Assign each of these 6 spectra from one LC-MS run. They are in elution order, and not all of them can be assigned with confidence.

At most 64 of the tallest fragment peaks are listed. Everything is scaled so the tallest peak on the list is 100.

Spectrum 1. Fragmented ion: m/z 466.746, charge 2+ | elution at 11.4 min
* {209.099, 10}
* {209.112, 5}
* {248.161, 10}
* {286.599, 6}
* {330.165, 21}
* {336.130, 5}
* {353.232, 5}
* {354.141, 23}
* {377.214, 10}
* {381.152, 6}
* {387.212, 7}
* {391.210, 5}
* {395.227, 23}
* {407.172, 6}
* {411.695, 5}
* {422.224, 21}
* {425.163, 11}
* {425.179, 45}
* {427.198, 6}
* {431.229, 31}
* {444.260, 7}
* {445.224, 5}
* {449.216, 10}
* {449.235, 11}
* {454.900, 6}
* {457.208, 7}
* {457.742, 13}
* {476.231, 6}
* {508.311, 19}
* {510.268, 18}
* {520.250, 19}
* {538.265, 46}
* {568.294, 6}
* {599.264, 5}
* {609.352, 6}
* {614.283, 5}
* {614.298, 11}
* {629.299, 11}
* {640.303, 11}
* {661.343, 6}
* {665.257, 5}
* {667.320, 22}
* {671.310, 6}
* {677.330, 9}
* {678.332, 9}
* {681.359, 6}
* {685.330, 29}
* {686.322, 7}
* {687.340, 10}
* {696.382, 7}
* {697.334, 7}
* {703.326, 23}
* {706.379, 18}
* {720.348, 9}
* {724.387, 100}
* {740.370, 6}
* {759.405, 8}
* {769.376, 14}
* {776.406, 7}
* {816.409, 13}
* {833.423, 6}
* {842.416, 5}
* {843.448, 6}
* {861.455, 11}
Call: AHTDIFTK [high, 98%]
Molecular formula: C42H65N11O13
Measured neutral mass: 931.477 Da
Stretches of unproven order: T3-D4, T7-K8
What each peak is:
* {209.099, 10} (?)
* {209.112, 5} (?)
* {248.161, 10} (y2)
* {286.599, 6} (?)
* {330.165, 21} (internal-TDI)
* {336.130, 5} (internal-HTD-H2O)
* {353.232, 5} (?)
* {354.141, 23} (internal-HTD)
* {377.214, 10} (y3-H2O)
* {381.152, 6} (?)
* {387.212, 7} (?)
* {391.210, 5} (?)
* {395.227, 23} (y3)
* {407.172, 6} (b4-H2O)
* {411.695, 5} (?)
* {422.224, 21} (y7-H2O++)
* {425.163, 11} (?)
* {425.179, 45} (b4)
* {427.198, 6} (?)
* {431.229, 31} (y7++)
* {444.260, 7} (?)
* {445.224, 5} (?)
* {449.216, 10} (?)
* {449.235, 11} (?)
* {454.900, 6} (?)
* {457.208, 7} (?)
* {457.742, 13} (p-H2O++)
* {476.231, 6} (?)
* {508.311, 19} (y4)
* {510.268, 18} (a5)
* {520.250, 19} (b5-H2O)
* {538.265, 46} (b5)
* {568.294, 6} (?)
* {599.264, 5} (?)
* {609.352, 6} (?)
* {614.283, 5} (?)
* {614.298, 11} (?)
* {629.299, 11} (?)
* {640.303, 11} (?)
* {661.343, 6} (?)
* {665.257, 5} (?)
* {667.320, 22} (b6-H2O)
* {671.310, 6} (?)
* {677.330, 9} (?)
* {678.332, 9} (?)
* {681.359, 6} (?)
* {685.330, 29} (b6)
* {686.322, 7} (?)
* {687.340, 10} (?)
* {696.382, 7} (?)
* {697.334, 7} (?)
* {703.326, 23} (?)
* {706.379, 18} (y6-H2O)
* {720.348, 9} (?)
* {724.387, 100} (y6)
* {740.370, 6} (?)
* {759.405, 8} (?)
* {769.376, 14} (?)
* {776.406, 7} (?)
* {816.409, 13} (?)
* {833.423, 6} (?)
* {842.416, 5} (?)
* {843.448, 6} (y7-H2O)
* {861.455, 11} (y7)

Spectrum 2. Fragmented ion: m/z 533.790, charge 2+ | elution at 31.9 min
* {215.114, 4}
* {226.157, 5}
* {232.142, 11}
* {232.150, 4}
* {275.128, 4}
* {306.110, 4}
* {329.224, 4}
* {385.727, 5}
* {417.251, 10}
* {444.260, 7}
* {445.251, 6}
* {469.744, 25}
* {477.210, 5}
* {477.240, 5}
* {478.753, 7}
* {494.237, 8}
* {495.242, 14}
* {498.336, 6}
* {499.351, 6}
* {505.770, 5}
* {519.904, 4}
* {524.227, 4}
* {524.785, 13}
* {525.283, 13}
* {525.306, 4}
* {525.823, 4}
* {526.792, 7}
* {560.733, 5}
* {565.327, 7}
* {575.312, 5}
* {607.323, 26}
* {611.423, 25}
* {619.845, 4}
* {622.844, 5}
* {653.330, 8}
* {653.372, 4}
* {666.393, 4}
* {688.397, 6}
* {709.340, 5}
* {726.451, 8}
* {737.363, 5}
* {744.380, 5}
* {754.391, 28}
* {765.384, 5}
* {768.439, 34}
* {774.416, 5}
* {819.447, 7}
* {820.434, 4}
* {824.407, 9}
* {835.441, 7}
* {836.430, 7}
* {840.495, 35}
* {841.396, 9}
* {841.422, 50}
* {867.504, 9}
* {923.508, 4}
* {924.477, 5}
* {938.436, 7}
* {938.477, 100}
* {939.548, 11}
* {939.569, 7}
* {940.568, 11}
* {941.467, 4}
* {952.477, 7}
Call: KPSFIFDGR [low, 50%]; alternatively KPSFLFDGR [low, 50%]
Measured neutral mass: 1065.565 Da
What each peak is (first sequence):
* {215.114, 4} (y2-NH3)
* {226.157, 5} (b2)
* {232.142, 11} (y2)
* {232.150, 4} (?)
* {275.128, 4} (?)
* {306.110, 4} (?)
* {329.224, 4} (?)
* {385.727, 5} (?)
* {417.251, 10} (?)
* {444.260, 7} (?)
* {445.251, 6} (?)
* {469.744, 25} (y8++)
* {477.210, 5} (y4-NH3)
* {477.240, 5} (?)
* {478.753, 7} (?)
* {494.237, 8} (y4)
* {495.242, 14} (?)
* {498.336, 6} (?)
* {499.351, 6} (?)
* {505.770, 5} (?)
* {519.904, 4} (?)
* {524.227, 4} (?)
* {524.785, 13} (p-H2O++)
* {525.283, 13} (p-NH3++)
* {525.306, 4} (?)
* {525.823, 4} (?)
* {526.792, 7} (?)
* {560.733, 5} (?)
* {565.327, 7} (?)
* {575.312, 5} (?)
* {607.323, 26} (y5)
* {611.423, 25} (?)
* {619.845, 4} (?)
* {622.844, 5} (?)
* {653.330, 8} (?)
* {653.372, 4} (?)
* {666.393, 4} (?)
* {688.397, 6} (?)
* {709.340, 5} (?)
* {726.451, 8} (?)
* {737.363, 5} (y6-NH3)
* {744.380, 5} (?)
* {754.391, 28} (y6)
* {765.384, 5} (?)
* {768.439, 34} (?)
* {774.416, 5} (?)
* {819.447, 7} (?)
* {820.434, 4} (?)
* {824.407, 9} (y7-NH3)
* {835.441, 7} (b7)
* {836.430, 7} (?)
* {840.495, 35} (?)
* {841.396, 9} (?)
* {841.422, 50} (y7)
* {867.504, 9} (?)
* {923.508, 4} (?)
* {924.477, 5} (?)
* {938.436, 7} (?)
* {938.477, 100} (y8)
* {939.548, 11} (?)
* {939.569, 7} (?)
* {940.568, 11} (?)
* {941.467, 4} (?)
* {952.477, 7} (?)

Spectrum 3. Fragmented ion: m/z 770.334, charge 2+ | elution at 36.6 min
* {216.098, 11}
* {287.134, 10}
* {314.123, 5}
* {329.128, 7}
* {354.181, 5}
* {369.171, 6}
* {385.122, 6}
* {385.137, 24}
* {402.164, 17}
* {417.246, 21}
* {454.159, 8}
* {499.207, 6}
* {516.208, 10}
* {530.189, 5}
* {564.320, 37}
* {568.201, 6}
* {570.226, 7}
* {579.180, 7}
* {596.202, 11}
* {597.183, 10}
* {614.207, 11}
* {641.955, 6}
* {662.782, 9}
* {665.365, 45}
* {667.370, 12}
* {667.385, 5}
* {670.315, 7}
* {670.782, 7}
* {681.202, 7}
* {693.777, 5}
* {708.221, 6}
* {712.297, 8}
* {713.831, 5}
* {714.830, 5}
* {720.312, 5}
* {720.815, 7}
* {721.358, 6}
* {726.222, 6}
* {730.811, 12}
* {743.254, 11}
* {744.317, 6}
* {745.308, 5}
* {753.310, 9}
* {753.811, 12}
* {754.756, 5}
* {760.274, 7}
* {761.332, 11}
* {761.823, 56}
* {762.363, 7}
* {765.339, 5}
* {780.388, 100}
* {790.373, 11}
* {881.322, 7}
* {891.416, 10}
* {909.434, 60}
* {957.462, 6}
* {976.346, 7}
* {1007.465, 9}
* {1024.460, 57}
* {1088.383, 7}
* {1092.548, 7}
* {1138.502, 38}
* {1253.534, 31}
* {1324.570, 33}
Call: TNADNDEDTFLER [high, 99%]
Molecular formula: C62H94N18O28
Measured neutral mass: 1538.653 Da
Stretches of unproven order: T1-N2, L11-R13
What each peak is:
* {216.098, 11} (b2)
* {287.134, 10} (b3)
* {314.123, 5} (?)
* {329.128, 7} (?)
* {354.181, 5} (?)
* {369.171, 6} (?)
* {385.122, 6} (?)
* {385.137, 24} (b4-NH3)
* {402.164, 17} (b4)
* {417.246, 21} (y3)
* {454.159, 8} (?)
* {499.207, 6} (?)
* {516.208, 10} (b5)
* {530.189, 5} (?)
* {564.320, 37} (y4)
* {568.201, 6} (?)
* {570.226, 7} (?)
* {579.180, 7} (?)
* {596.202, 11} (?)
* {597.183, 10} (?)
* {614.207, 11} (b6-NH3)
* {641.955, 6} (?)
* {662.782, 9} (y11++)
* {665.365, 45} (y5)
* {667.370, 12} (?)
* {667.385, 5} (?)
* {670.315, 7} (?)
* {670.782, 7} (?)
* {681.202, 7} (?)
* {693.777, 5} (?)
* {708.221, 6} (?)
* {712.297, 8} (?)
* {713.831, 5} (?)
* {714.830, 5} (?)
* {720.312, 5} (?)
* {720.815, 7} (?)
* {721.358, 6} (?)
* {726.222, 6} (?)
* {730.811, 12} (?)
* {743.254, 11} (b7-NH3)
* {744.317, 6} (?)
* {745.308, 5} (?)
* {753.310, 9} (?)
* {753.811, 12} (?)
* {754.756, 5} (?)
* {760.274, 7} (b7)
* {761.332, 11} (p-H2O++)
* {761.823, 56} (p-NH3++)
* {762.363, 7} (?)
* {765.339, 5} (?)
* {780.388, 100} (y6)
* {790.373, 11} (?)
* {881.322, 7} (?)
* {891.416, 10} (y7-H2O)
* {909.434, 60} (y7)
* {957.462, 6} (?)
* {976.346, 7} (b9)
* {1007.465, 9} (?)
* {1024.460, 57} (y8)
* {1088.383, 7} (?)
* {1092.548, 7} (?)
* {1138.502, 38} (y9)
* {1253.534, 31} (y10)
* {1324.570, 33} (y11)

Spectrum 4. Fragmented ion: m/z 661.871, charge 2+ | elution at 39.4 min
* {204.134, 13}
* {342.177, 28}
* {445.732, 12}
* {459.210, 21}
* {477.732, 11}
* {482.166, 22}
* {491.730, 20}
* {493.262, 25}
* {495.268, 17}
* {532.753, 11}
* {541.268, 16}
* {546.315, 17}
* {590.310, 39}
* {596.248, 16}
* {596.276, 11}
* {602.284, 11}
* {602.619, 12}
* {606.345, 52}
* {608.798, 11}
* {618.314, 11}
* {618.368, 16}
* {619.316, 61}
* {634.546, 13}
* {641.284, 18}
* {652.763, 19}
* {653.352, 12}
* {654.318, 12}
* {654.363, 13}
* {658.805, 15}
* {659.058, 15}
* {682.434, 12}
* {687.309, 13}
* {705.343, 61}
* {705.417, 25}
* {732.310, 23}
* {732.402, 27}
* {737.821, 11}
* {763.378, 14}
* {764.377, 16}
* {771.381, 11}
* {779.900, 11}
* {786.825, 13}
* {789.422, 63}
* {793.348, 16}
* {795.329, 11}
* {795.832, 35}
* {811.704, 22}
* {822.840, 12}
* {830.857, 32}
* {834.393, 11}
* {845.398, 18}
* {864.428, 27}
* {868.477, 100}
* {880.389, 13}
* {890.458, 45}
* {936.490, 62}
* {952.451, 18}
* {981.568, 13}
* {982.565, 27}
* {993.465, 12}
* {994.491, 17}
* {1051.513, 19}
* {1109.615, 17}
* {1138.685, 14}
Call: VNQIYVIGTSTK [high, 99%]
Molecular formula: C59H99N15O19
Measured neutral mass: 1321.727 Da
Stretches of unproven order: V1-N2, G8-K12
What each peak is:
* {204.134, 13} (?)
* {342.177, 28} (b3)
* {445.732, 12} (?)
* {459.210, 21} (?)
* {477.732, 11} (?)
* {482.166, 22} (?)
* {491.730, 20} (?)
* {493.262, 25} (y5)
* {495.268, 17} (?)
* {532.753, 11} (?)
* {541.268, 16} (?)
* {546.315, 17} (y10-H2O++)
* {590.310, 39} (?)
* {596.248, 16} (?)
* {596.276, 11} (?)
* {602.284, 11} (?)
* {602.619, 12} (?)
* {606.345, 52} (y6)
* {608.798, 11} (?)
* {618.314, 11} (b5)
* {618.368, 16} (?)
* {619.316, 61} (?)
* {634.546, 13} (?)
* {641.284, 18} (?)
* {652.763, 19} (?)
* {653.352, 12} (p-NH3++)
* {654.318, 12} (?)
* {654.363, 13} (?)
* {658.805, 15} (?)
* {659.058, 15} (?)
* {682.434, 12} (?)
* {687.309, 13} (?)
* {705.343, 61} (?)
* {705.417, 25} (y7)
* {732.310, 23} (?)
* {732.402, 27} (?)
* {737.821, 11} (?)
* {763.378, 14} (?)
* {764.377, 16} (?)
* {771.381, 11} (?)
* {779.900, 11} (?)
* {786.825, 13} (?)
* {789.422, 63} (?)
* {793.348, 16} (?)
* {795.329, 11} (?)
* {795.832, 35} (?)
* {811.704, 22} (?)
* {822.840, 12} (?)
* {830.857, 32} (?)
* {834.393, 11} (?)
* {845.398, 18} (?)
* {864.428, 27} (?)
* {868.477, 100} (y8)
* {880.389, 13} (?)
* {890.458, 45} (?)
* {936.490, 62} (?)
* {952.451, 18} (?)
* {981.568, 13} (y9)
* {982.565, 27} (?)
* {993.465, 12} (?)
* {994.491, 17} (?)
* {1051.513, 19} (?)
* {1109.615, 17} (y10)
* {1138.685, 14} (?)

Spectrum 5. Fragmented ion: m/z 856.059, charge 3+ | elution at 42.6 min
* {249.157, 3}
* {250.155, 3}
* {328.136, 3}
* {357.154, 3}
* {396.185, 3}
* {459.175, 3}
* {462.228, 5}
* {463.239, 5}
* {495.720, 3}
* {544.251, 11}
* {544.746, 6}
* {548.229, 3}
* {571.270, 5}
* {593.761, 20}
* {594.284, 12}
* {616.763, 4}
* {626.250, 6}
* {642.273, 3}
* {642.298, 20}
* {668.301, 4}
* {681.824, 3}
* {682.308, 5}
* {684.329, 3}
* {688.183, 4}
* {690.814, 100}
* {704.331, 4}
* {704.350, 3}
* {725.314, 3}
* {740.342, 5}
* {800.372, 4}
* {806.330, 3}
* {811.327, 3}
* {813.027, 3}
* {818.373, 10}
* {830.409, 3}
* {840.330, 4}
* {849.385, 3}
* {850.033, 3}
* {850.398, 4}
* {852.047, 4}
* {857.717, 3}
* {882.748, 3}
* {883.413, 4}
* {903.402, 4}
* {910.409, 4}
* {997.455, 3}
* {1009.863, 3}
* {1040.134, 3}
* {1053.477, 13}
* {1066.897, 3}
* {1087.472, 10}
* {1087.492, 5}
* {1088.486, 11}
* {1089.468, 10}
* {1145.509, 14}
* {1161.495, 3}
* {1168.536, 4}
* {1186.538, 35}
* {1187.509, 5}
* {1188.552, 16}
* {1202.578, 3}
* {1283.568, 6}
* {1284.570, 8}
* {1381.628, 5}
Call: LYGQGGGPGGAGDVPPPPPHGHDDDSL [fairly high, 90%]
Molecular formula: C111H160N32O39
Measured neutral mass: 2565.155 Da
Stretches of unproven order: L1-Y2, G3-Q4, G5-D13, P18-L27
What each peak is:
* {249.157, 3} (a2)
* {250.155, 3} (?)
* {328.136, 3} (?)
* {357.154, 3} (?)
* {396.185, 3} (?)
* {459.175, 3} (?)
* {462.228, 5} (b4)
* {463.239, 5} (?)
* {495.720, 3} (?)
* {544.251, 11} (?)
* {544.746, 6} (?)
* {548.229, 3} (?)
* {571.270, 5} (?)
* {593.761, 20} (y11++)
* {594.284, 12} (?)
* {616.763, 4} (?)
* {626.250, 6} (?)
* {642.273, 3} (?)
* {642.298, 20} (y12++)
* {668.301, 4} (?)
* {681.824, 3} (?)
* {682.308, 5} (?)
* {684.329, 3} (?)
* {688.183, 4} (?)
* {690.814, 100} (y13++)
* {704.331, 4} (?)
* {704.350, 3} (?)
* {725.314, 3} (?)
* {740.342, 5} (y14++)
* {800.372, 4} (?)
* {806.330, 3} (?)
* {811.327, 3} (?)
* {813.027, 3} (?)
* {818.373, 10} (?)
* {830.409, 3} (?)
* {840.330, 4} (?)
* {849.385, 3} (?)
* {850.033, 3} (?)
* {850.398, 4} (p-NH3+++)
* {852.047, 4} (?)
* {857.717, 3} (?)
* {882.748, 3} (?)
* {883.413, 4} (?)
* {903.402, 4} (?)
* {910.409, 4} (?)
* {997.455, 3} (?)
* {1009.863, 3} (?)
* {1040.134, 3} (?)
* {1053.477, 13} (?)
* {1066.897, 3} (?)
* {1087.472, 10} (b13)
* {1087.492, 5} (?)
* {1088.486, 11} (?)
* {1089.468, 10} (y10)
* {1145.509, 14} (y25++)
* {1161.495, 3} (?)
* {1168.536, 4} (b14-H2O)
* {1186.538, 35} (b14)
* {1187.509, 5} (?)
* {1188.552, 16} (?)
* {1202.578, 3} (?)
* {1283.568, 6} (y12)
* {1284.570, 8} (y12 iso1)
* {1381.628, 5} (?)

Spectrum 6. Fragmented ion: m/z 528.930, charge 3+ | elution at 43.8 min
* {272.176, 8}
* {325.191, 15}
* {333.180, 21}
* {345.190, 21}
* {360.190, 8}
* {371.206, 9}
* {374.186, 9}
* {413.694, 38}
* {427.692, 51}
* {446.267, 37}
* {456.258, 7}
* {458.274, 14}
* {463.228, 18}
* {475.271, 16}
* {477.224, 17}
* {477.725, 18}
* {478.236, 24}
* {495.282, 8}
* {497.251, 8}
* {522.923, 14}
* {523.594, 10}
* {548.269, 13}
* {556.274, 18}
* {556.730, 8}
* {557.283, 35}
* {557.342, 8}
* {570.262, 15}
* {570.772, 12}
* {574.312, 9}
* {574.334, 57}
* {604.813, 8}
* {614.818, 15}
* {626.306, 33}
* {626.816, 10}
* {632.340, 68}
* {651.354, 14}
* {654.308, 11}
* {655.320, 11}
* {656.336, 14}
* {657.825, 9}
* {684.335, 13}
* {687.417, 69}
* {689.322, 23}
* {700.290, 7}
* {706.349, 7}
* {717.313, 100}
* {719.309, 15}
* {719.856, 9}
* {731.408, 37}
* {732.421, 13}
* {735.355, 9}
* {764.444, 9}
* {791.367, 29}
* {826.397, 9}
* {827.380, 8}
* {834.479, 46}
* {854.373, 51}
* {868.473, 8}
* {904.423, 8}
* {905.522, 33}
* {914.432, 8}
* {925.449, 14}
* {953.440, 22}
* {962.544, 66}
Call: DRVWC[Carbamidomethyl]HVWIGEK [high, 99%]
Molecular formula: C72H105N21O18S
Measured neutral mass: 1583.768 Da
Stretches of unproven order: D1-V3, E11-K12
What each peak is:
* {272.176, 8} (?)
* {325.191, 15} (?)
* {333.180, 21} (y3)
* {345.190, 21} (?)
* {360.190, 8} (?)
* {371.206, 9} (b3)
* {374.186, 9} (?)
* {413.694, 38} (?)
* {427.692, 51} (b6++)
* {446.267, 37} (y4)
* {456.258, 7} (internal-VWIG)
* {458.274, 14} (?)
* {463.228, 18} (?)
* {475.271, 16} (?)
* {477.224, 17} (b7++)
* {477.725, 18} (b7++ iso1)
* {478.236, 24} (?)
* {495.282, 8} (?)
* {497.251, 8} (?)
* {522.923, 14} (p-H2O+++)
* {523.594, 10} (?)
* {548.269, 13} (?)
* {556.274, 18} (?)
* {556.730, 8} (?)
* {557.283, 35} (b4)
* {557.342, 8} (?)
* {570.262, 15} (b8++)
* {570.772, 12} (?)
* {574.312, 9} (?)
* {574.334, 57} (?)
* {604.813, 8} (?)
* {614.818, 15} (?)
* {626.306, 33} (?)
* {626.816, 10} (b9++)
* {632.340, 68} (y5)
* {651.354, 14} (?)
* {654.308, 11} (?)
* {655.320, 11} (b10++)
* {656.336, 14} (?)
* {657.825, 9} (?)
* {684.335, 13} (?)
* {687.417, 69} (?)
* {689.322, 23} (a5)
* {700.290, 7} (b5-NH3)
* {706.349, 7} (?)
* {717.313, 100} (b5)
* {719.309, 15} (?)
* {719.856, 9} (?)
* {731.408, 37} (y6)
* {732.421, 13} (?)
* {735.355, 9} (?)
* {764.444, 9} (?)
* {791.367, 29} (?)
* {826.397, 9} (?)
* {827.380, 8} (?)
* {834.479, 46} (?)
* {854.373, 51} (b6)
* {868.473, 8} (y7)
* {904.423, 8} (?)
* {905.522, 33} (?)
* {914.432, 8} (?)
* {925.449, 14} (a7)
* {953.440, 22} (b7)
* {962.544, 66} (?)

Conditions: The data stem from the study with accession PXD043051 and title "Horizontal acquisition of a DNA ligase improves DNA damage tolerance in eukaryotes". This sample is of Adineta vaga origin. Conditions of this sample: material: whole animal soluble protein extract. Protease: trypsin. Instrument used: timsTOF Pro.